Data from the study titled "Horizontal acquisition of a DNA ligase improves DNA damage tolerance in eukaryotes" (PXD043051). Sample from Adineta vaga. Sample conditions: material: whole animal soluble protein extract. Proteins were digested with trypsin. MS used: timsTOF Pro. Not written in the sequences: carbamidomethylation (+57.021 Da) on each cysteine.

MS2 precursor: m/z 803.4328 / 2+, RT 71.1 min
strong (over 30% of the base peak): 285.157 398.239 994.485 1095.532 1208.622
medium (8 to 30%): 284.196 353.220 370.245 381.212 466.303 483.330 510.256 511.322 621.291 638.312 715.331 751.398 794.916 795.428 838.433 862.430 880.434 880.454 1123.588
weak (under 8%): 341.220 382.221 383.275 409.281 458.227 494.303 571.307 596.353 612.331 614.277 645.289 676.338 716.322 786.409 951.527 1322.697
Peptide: no reliable match
Measured neutral mass: 1604.851 Da